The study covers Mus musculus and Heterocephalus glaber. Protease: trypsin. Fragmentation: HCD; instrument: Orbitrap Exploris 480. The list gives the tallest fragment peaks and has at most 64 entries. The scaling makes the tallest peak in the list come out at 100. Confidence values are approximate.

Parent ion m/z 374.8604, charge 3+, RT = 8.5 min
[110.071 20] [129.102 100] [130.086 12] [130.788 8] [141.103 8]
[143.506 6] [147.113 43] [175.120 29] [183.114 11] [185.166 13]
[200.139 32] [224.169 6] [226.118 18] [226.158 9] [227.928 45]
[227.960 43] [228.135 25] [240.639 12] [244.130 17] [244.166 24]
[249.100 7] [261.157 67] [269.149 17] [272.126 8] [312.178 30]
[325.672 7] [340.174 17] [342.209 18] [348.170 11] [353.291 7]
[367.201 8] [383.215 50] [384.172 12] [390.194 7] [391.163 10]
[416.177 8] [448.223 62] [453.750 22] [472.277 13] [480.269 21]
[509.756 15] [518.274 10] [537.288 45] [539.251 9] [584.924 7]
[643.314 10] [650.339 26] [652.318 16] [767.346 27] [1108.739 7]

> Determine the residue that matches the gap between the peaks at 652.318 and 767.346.
The distance between the peaks is 115.028, which fits the residue mass of aspartate (D), 115.027.

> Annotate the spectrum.
110.07: H immonium | 175.12: y1 | 200.14: a2 | 226.12: int GPA | 228.14: b2 | 240.64: y4++ | 269.15: y5++ | 312.18: y2 | 383.22: y3 | 384.17: y7++ | 416.18: int KDDG | 448.22: y8++ | 480.27: y4 | 537.29: y5 | 643.31: b6 | 652.32: y6 | 767.35: y7

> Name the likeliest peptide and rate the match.
NIKDDGPAHR
Probability correct: 99%

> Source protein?
Rho GTPase-activating protein 23 isoform X1 (Arhgap23, A0AAX6R138, Heterocephalus glaber), residues 117 to 126 (other genes whose proteins hold it: 1).

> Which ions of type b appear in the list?
b2 and b6.